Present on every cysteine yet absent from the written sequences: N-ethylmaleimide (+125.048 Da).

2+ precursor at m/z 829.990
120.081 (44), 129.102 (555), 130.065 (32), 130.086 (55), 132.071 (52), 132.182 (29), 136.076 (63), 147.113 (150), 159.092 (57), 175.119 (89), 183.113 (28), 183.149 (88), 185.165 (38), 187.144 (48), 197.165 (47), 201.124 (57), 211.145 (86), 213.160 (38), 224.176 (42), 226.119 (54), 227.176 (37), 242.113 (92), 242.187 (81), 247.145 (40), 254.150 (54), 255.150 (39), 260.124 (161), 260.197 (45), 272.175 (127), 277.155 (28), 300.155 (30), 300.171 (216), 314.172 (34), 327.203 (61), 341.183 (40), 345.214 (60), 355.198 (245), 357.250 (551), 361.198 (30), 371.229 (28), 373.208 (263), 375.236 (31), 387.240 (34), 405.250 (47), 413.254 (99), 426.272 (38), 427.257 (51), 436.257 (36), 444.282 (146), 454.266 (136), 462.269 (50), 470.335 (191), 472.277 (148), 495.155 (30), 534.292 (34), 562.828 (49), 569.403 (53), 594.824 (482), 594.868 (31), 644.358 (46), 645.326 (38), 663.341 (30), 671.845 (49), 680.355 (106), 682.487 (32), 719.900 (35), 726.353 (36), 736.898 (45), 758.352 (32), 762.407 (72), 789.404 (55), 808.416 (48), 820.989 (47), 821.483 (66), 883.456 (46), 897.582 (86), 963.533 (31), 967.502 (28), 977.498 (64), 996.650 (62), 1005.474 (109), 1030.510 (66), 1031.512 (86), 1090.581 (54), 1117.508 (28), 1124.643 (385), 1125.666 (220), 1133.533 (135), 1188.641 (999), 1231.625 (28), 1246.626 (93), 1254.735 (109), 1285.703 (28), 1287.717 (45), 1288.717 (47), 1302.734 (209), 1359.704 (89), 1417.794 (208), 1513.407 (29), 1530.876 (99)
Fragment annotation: 129.102 [y1-H2O], 357.250 [y3], 1302.734 [b11], 1417.794 [y12], 470.335 [y4], 147.113 [y1], 1254.735 [y11], 1530.876 [y13], 897.582 [y8], 242.187 [b2], 762.407 [b6], 821.483 [parent-NH3²⁺], 977.498 [b8], 136.076 [imm Y], 996.650 [y9], 130.086 [y1-NH3], 1090.581 [b9], 569.403 [y5], 820.989 [parent-H2O²⁺], 405.250 [b3], 260.197 [y2], 224.176 [b2-H2O], 645.326 [b5-H2O], 387.240 [b3-H2O], 534.292 [b4], 682.487 [y6], 663.341 [b5], 1285.703 [b11-NH3]
Top candidate: KLYEEVNTLVLPIK, 0.99
Modifications: none
Formula: C78H131N17O22
Theoretical neutral mass: 1657.9655 Da
Backbone bonds with an ion: 12 of 13
Probable second peptide in the scan: TGTLVPQQM(ox)ILSSLR (2+), giving 175.119 [y1], 260.124 [b3], 373.208 [b4], 375.236 [y3], 462.269 [y4], 472.277 [b5], 963.533 [y8], 1188.641 [y10], 1287.717 [y11]

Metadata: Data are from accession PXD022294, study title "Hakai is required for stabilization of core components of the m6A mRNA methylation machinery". The sample is from Drosophila melanogaster. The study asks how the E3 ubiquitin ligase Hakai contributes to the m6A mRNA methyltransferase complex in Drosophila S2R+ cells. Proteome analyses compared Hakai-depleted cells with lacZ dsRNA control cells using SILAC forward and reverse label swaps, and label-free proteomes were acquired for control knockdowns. Proteolysis was carried out with trypsin. Instrument: Q Exactive Plus, HCD.